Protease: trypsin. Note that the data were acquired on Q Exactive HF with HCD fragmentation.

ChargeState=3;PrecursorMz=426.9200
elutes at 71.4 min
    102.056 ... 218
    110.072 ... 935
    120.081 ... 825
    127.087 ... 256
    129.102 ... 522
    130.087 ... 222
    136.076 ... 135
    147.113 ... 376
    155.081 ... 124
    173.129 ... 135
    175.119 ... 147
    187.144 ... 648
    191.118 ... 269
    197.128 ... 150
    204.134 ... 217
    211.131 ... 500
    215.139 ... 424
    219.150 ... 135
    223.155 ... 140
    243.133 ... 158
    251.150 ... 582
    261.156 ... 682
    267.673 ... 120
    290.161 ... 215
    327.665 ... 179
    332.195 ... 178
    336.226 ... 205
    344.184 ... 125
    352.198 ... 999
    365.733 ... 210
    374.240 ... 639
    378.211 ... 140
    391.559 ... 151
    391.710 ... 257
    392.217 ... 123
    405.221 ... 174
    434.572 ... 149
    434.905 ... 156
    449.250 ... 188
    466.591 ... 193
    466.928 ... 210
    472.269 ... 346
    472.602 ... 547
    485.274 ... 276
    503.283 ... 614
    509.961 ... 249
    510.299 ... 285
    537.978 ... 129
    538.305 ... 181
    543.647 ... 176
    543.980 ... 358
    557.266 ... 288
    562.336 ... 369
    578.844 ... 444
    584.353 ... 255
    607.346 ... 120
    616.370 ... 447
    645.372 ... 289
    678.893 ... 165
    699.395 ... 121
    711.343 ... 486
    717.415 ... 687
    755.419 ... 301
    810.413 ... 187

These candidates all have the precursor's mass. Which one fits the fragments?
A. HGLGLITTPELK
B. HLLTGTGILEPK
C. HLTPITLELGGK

HLTPITLELGGK, labeled C. Ion types: b and y; matched: 1 for A, 2 for B and 12 for C.

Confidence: almost certain, 99%
Explained peaks: imm(E) (102.06) | imm(H) (110.07) | y1-H2O (129.10) | y1-NH3 (130.09) | y1 (147.11) | internal-LT-CO (187.14) | internal-LT-H2O (197.13) | y2 (204.13) | internal-LT (215.14) | a2 (223.16) | internal-LE (243.13) | b2 (251.15) | y3 (261.16) | b6++ (332.20) | internal-TLE (344.18) | b3 (352.20) | y4 (374.24) | b4 (449.25) | y5-H2O (485.27) | y5 (503.28) | b5 (562.34) | y6 (616.37) | b6-H2O (645.37) | y7 (717.42)